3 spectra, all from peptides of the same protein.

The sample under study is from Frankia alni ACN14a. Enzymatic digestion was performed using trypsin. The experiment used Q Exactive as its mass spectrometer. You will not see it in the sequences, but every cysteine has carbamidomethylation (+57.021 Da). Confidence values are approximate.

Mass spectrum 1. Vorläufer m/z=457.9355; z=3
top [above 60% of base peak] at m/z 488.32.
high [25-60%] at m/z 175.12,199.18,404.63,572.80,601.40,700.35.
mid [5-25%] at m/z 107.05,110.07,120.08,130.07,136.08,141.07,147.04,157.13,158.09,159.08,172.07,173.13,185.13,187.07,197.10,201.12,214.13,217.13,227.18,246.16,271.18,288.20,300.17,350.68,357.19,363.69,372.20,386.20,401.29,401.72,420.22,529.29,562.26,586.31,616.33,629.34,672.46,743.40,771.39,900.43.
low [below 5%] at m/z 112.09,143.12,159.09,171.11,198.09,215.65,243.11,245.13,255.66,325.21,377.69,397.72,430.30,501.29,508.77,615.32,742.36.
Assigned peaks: [(175.12, "y1 +R"), (288.20, "y2 +L"), (401.29, "y3 +L"), (488.32, "y4 +S"), (601.40, "y5 +L"), (214.13, "b2 +GR"), (529.29, "b5 +PFA"), (586.31, "b6 +G"), (700.35, "b7 +N"), (350.68, "b7^2+"), (771.39, "b8 +A"), (386.20, "b8^2+"), (158.09, "y1-NH3"), (271.18, "y2-NH3"), (197.10, "b2-NH3"), (377.69, "b8-NH3^2+"), (743.40, "a8"), (157.13, "int AL-CO"), (172.07, "int GN"), (173.13, "int LS-CO"), (185.13, "int AL"), (199.18, "int LL-CO"), (201.12, "int LS"), (217.13, "int PF-CO"), (227.18, "int LL"), (243.11, "int AGN"), (245.13, "int PF"), (112.09, "immonium R-NH3"), (120.08, "immonium F")]
Candidates, best first:
1) GRPFAGNALSLLR (0.99)

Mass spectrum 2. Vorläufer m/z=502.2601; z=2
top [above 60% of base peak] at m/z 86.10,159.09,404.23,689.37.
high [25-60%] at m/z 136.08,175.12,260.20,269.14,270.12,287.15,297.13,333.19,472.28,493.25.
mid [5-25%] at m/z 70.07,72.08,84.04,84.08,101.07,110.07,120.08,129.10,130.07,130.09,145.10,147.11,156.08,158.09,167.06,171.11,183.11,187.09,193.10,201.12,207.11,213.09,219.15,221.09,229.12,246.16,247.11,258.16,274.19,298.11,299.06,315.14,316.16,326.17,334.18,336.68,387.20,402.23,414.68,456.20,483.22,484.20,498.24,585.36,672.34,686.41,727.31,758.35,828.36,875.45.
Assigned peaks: [(175.12, "y1 +R"), (333.19, "y3 +GT"), (404.23, "y4 +A"), (689.37, "y6 +WV"), (875.45, "y7 +W"), (315.14, "b2 +QW"), (158.09, "y1-NH3"), (316.16, "y3-NH3"), (387.20, "y4-NH3"), (336.68, "y6-NH3^2+"), (297.13, "b2-H2O"), (483.22, "b3-H2O"), (484.20, "b3-NH3"), (101.07, "a1"), (287.15, "a2"), (493.25, "precursor-H2O^2+"), (171.11, "int VA"), (72.08, "immonium V"), (84.04, "immonium Q-NH3"), (159.09, "immonium W")]
Candidates, best first:
1) QWWVAGTR (0.99)

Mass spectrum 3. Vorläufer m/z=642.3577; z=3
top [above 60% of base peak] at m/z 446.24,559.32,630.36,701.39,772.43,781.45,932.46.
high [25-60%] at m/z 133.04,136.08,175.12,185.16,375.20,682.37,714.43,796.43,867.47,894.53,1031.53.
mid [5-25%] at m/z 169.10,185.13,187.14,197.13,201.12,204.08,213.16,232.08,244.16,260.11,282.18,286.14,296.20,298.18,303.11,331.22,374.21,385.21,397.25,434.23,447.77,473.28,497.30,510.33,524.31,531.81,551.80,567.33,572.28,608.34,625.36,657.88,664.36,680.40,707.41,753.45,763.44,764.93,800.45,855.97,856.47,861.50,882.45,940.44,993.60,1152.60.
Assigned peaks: [(175.12, "y1 +R"), (375.20, "y3 +AE"), (446.24, "y4 +A"), (559.32, "y5 +L"), (630.36, "y6 +A"), (701.39, "y7 +A"), (772.43, "y8 +A"), (932.46, "y9 +C"), (1031.53, "y10 +V"), (298.18, "b3 +TPV"), (397.25, "b4 +V"), (510.33, "b5 +L"), (625.36, "b6 +D"), (682.37, "b7 +G"), (781.45, "b8 +V"), (894.53, "b9 +I"), (993.60, "b10 +V"), (664.36, "b7-H2O"), (763.44, "b8-H2O"), (753.45, "a8"), (185.16, "int VL-CO"), (197.13, "int PV"), (204.08, "int CA-CO"), (213.16, "int VL"), (232.08, "int CA"), (260.11, "int VC"), (286.14, "int LDG"), (296.20, "int PVV"), (303.11, "int CAA"), (385.21, "int VLDG"), (524.31, "int PVVLD"), (133.04, "immonium C(cam)")]
Candidates, best first:
1) TPVVLDGVIVCAAALAAER (0.99)
Apparently also in the isolation window: LAGMQAVQTYFAGLVAQR, charge 3, m/z 642.01; its peaks: b2 185.13, y3 374.21, y4 473.28, y7 714.43, y8 861.50

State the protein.
Nicotinate-nucleotide--dimethylbenzimidazole phosphoribosyltransferase (cobT, Q0RFG3).

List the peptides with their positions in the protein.
GRPFAGNALSLLR (235-247), TPVVLDGVIVCAAALAAER (269-287), QWWVAGTR (294-301).

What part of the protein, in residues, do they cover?
The peptides include 40 of the 378 residues of the protein (11%).